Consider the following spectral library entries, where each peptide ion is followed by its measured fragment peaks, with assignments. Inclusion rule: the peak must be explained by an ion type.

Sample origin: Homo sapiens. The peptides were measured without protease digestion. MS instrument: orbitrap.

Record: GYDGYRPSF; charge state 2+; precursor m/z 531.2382
193.0973;100 a2+
841.3838;86 y7+
726.3583;79 y6+
136.0758;39 imm(Y)
120.0811;31 imm(F)
221.0924;17 b2+
506.2719;11 y4+
245.1286;10 y4-NH3++
166.0862;7 y1+
669.3334;6 y5+
350.1704;4 y3+
336.1184;4 b3+
377.1922;3 int GYR
Certainty: almost certain, 99%

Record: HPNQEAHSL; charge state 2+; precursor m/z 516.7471
110.0718;100 imm(H)
814.3604;25 b7+
677.3024;24 b6+
895.4259;21 y8+
901.3926;18 b8+
235.1190;15 b2+
786.3653;12 a7+
86.0972;8 imm(L/I)
219.1343;8 y2+
659.2905;8 b6-H2O+
442.1950;8 b8-H2O++
398.6784;7 b7-H2O++
331.1519;4 b3-H2O+
588.2532;4 b5-H2O+
132.1021;3 y1+
225.0985;3 int HS
Certainty: almost certain, 99%